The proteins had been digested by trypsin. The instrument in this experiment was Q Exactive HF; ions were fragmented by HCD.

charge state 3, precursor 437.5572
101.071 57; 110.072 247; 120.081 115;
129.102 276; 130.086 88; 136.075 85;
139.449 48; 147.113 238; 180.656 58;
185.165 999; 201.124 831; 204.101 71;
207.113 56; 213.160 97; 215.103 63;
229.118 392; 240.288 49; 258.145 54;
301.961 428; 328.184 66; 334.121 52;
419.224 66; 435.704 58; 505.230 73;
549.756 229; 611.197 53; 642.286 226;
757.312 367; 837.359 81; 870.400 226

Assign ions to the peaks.
y1 147.113; y4 505.230; y5 642.286; y6 757.312; y7 870.400; y7 2+ 435.704; y9 2+ 549.756; b2 213.160; b3 328.184; y1-H2O 129.102; y1-NH3 130.086; a2 185.165; internal DL-CO 201.124; internal VD 215.103; internal DL 229.118; imm. H 110.072

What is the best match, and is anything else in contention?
{"LVDLLDHENDK": 0.99}

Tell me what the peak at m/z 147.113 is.
What appears at m/z 147.113 is y1, namely the last residue (K), charge 1+.

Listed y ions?
y1, y4, y5, y6, y7 and y9.

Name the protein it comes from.
U-box domain-containing protein 43 (PUB43, Q9SFX2), residues 687 to 697; it is shared, with other genes numbering 2.

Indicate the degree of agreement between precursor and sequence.
m/z calculated: 437.5577. Resulting error: -1.2 ppm.